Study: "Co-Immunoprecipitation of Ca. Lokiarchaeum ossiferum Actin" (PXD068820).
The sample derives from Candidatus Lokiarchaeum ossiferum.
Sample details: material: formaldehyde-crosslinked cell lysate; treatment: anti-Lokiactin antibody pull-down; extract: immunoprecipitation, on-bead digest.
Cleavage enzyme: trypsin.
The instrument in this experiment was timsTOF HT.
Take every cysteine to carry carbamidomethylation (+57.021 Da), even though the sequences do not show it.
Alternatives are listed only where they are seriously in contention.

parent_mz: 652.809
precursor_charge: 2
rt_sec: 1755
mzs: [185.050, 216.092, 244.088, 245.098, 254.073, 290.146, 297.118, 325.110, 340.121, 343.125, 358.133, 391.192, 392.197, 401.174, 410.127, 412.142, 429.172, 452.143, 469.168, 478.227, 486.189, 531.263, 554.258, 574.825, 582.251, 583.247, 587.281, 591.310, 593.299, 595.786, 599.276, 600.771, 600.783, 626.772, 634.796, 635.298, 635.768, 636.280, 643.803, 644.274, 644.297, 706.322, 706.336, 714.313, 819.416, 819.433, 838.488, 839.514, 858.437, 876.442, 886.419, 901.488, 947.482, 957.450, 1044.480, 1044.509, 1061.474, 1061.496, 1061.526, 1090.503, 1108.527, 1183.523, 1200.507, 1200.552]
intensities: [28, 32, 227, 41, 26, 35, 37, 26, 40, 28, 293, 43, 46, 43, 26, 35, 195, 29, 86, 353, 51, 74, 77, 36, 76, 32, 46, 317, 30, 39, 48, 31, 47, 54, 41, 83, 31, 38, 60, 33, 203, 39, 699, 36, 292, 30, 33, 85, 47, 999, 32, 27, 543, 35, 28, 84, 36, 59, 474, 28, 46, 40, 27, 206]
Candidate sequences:
  (carb)-AQDAGMGIHAYK (very low)
Annotation: 340.121 [b3-H2O]; 358.133 [b3]; 412.142 [b4-NH3]; 429.172 [b4]; 469.168 [b5-NH3]; 486.189 [b5]; 587.281 [y11-NH3++]; 595.786 [y11++]; 643.803 [prec-H2O++]; 644.297 [prec-NH3++]; 819.416 [y7]; 876.442 [y8]; 947.482 [y9]; 1044.480 [y10-H2O]